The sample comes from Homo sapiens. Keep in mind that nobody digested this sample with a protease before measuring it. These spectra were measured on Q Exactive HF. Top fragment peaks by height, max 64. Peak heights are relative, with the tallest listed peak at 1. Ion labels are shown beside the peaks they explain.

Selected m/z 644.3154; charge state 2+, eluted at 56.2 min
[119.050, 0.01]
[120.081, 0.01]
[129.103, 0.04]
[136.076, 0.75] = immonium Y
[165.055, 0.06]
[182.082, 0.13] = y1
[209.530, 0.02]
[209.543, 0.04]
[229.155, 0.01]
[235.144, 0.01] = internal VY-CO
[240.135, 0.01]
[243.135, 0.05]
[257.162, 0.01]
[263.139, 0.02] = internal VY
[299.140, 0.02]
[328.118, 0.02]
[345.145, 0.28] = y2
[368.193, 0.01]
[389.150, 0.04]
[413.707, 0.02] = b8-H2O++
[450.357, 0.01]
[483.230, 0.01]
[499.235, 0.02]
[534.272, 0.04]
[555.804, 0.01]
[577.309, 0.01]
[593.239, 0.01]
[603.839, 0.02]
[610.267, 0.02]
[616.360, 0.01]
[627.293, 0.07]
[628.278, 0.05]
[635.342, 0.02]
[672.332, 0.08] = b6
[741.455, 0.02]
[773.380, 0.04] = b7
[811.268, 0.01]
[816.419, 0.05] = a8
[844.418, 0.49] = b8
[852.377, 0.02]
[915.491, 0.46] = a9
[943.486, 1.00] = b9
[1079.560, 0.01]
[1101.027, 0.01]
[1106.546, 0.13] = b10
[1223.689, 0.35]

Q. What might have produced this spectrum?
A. SLRAEDTAVYY (almost certain, 99%)

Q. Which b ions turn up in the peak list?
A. b6, b7, b8, b9 and b10.

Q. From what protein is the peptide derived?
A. Immunoglobulin heavy variable 3-64D (IGHV3-64D, A0A0J9YX35), residues 104 to 114 (shared; other genes: 14).

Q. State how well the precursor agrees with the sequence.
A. Expected m/z 644.3144; deviation +1.5 ppm.